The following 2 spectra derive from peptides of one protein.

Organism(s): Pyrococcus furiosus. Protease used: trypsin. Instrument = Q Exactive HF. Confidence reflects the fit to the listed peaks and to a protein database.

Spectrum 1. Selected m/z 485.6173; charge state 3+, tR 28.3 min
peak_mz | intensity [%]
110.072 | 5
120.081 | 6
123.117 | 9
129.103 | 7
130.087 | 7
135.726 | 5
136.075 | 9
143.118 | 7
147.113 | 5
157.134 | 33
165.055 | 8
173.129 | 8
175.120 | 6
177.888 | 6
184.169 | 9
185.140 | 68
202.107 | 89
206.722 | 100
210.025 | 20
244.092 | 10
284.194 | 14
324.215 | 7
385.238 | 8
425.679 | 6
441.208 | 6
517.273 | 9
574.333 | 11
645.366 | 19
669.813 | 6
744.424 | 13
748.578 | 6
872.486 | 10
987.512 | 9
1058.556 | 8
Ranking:
* IAVIADGAVAEAARK 99%
Annotated peaks:
a2 157.134
y6 645.366
b3 284.194
y7 744.424
y5 574.333
ADG internal 244.092
y9 872.486
y10 987.512
y11 1058.556
y1-NH3 130.087
y1-H2O 129.103
y1 147.113

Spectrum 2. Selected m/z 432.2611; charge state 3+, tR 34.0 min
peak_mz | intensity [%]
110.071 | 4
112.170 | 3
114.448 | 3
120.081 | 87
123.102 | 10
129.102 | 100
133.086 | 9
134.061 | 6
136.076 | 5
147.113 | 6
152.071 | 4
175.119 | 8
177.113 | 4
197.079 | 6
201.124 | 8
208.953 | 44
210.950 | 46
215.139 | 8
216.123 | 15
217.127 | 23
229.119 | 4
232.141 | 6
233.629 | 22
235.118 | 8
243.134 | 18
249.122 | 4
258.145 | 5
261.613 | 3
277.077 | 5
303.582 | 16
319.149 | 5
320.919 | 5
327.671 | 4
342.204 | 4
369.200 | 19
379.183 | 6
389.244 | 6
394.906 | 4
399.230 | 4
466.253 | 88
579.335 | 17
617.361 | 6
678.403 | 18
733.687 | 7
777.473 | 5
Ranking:
* FKLEVVLPHGR 99%
Annotated peaks:
y4 466.253
Imm-F 120.081
y4++ 233.629
y3 369.200
LE internal 243.134
y6 678.403
y5 579.335
LE-CO internal 215.139
y1 175.119
EV-CO internal 201.124
PH internal 235.118
y7++ 389.244
b5 617.361
y2 232.141
y7 777.473
EV internal 229.119
LEV internal 342.204
Imm-H 110.071

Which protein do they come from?
Large ribosomal subunit protein uL1 (rpl1, Q8TZJ9).

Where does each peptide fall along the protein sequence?
FKLEVVLPHGR (46-56), IAVIADGAVAEAARK (62-76).

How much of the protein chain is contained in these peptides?
Of 216 residues, they cover 26 (12%).